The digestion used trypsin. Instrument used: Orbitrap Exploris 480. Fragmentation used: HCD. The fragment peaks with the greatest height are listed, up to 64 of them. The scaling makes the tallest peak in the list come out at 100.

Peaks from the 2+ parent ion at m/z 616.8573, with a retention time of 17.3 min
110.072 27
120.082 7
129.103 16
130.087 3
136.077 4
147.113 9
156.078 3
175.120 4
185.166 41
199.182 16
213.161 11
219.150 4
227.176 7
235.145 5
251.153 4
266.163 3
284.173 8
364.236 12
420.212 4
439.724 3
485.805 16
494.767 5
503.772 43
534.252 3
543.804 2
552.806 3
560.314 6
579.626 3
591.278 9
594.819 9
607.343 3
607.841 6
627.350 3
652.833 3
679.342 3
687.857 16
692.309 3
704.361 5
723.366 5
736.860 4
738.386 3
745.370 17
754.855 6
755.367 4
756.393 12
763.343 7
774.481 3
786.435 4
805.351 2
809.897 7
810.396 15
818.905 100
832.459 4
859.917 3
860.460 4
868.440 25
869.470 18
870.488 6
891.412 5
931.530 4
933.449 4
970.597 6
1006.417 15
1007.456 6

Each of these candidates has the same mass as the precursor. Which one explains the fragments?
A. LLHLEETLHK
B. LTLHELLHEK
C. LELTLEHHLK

Answer: A, LLHLEETLHK.

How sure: very strong, 99%
Peak assignments:
ion	m/z
imm. H	110.072
y1-H2O+	129.103
y1-NH3+	130.087
y1+	147.113
a2+	199.182
b2+	227.176
y2-H2O+	266.163
y2+	284.173
b3+	364.236
y8-H2O++	494.767
y8++	503.772
b9++	543.804
y9++	560.314
y5+	627.350
y6-H2O+	738.386
y6+	756.393
y7+	869.470
b8-H2O+	931.530
Further peaks fit a co-eluting peptide: IVFDADRAEKLGNSGEK (3+, m/z 616.99): b2+ 213.161, y4+ 420.212, y5+ 534.252, y6+ 591.278, y7+ 704.361, y8+ 832.459